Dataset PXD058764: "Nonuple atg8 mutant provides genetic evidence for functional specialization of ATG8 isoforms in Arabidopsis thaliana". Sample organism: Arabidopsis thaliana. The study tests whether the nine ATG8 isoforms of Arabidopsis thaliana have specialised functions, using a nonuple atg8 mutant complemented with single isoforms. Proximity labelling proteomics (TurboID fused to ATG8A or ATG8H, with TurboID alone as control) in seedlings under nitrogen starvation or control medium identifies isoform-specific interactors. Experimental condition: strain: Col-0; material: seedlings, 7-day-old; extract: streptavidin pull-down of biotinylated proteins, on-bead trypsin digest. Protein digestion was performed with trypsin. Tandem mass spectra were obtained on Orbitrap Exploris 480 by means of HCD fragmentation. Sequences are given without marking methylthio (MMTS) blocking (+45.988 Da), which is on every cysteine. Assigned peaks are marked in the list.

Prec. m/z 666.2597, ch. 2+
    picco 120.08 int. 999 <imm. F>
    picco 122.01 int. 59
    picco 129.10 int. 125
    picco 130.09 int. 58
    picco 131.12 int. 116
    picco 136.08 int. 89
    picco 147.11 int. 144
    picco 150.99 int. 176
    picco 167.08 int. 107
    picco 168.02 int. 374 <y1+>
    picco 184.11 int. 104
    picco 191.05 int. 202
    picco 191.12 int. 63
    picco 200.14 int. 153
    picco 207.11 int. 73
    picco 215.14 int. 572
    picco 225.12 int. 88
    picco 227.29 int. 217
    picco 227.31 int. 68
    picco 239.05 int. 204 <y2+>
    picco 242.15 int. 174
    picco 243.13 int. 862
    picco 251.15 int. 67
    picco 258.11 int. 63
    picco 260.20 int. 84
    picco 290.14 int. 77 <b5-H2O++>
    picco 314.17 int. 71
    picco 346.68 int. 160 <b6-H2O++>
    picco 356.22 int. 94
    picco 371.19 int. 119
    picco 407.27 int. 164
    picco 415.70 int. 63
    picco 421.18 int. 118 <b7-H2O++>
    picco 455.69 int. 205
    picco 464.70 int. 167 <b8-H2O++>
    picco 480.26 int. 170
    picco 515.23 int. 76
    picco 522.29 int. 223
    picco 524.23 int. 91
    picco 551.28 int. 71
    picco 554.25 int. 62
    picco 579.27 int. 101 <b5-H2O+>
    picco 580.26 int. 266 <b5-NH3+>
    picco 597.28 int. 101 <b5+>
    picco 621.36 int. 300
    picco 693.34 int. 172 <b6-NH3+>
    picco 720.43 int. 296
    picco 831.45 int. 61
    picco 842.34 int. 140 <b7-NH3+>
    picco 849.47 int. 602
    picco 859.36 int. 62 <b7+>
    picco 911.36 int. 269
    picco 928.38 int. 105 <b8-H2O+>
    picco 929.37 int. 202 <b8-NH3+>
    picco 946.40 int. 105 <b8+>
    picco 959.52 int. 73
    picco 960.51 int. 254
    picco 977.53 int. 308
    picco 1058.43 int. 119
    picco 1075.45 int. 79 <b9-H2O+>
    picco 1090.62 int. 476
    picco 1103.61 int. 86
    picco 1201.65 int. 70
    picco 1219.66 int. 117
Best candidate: QMSLHLCSFAC, 99%
Chemical formula: C54H86N14O15S5
Calculated mass: 1330.5001 Da
Precursor error: +3.6 ppm
Bond coverage: 5 of 10
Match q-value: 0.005
Neutral mass: 1330.505 Da
Specificity: one end was not made by the enzyme
Order not fixed by the main ion series: Q1-H5, L6-C7